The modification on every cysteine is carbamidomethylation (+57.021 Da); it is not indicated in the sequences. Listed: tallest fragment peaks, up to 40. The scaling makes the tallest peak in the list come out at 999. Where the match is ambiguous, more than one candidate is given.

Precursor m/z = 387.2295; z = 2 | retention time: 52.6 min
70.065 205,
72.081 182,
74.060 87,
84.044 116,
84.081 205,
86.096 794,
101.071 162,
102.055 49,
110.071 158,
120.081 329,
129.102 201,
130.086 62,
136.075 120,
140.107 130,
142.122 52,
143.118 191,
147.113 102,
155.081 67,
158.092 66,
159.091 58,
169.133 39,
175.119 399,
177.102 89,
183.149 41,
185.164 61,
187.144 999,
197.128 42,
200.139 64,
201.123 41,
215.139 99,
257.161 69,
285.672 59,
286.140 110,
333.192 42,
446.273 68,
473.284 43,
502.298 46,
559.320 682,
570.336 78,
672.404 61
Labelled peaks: 147.11 [y1 +K]; 559.32 [y5]; 672.40 [y6 +I]; 215.14 [b2 +TI]; 129.10 [y1-H2O]; 130.09 [y1-NH3]; 197.13 [b2-H2O]; 74.06 [a1]; 187.14 [a2]; 84.04 [imm(Q-NH3)]; 84.08 [imm(K-NH3)]; 86.10 [imm(L/I)]; 101.07 [imm(Q)]
Possible identities:
1. TINQIGK: 0.80
2. TLGDLVR: 0.10

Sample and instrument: Species listed for the study: Escherichia coli and Homo sapiens. Sample conditions: strain: A549; material: cells; treatment: no fixation; dose: 1 mM labeling reagent; time: 30 min labeling; medium: Ham's F-12K with 10% FBS. The protein sample was treated with trypsin for digestion. For these measurements the instrument was Orbitrap Eclipse and fragmentation was done by HCD.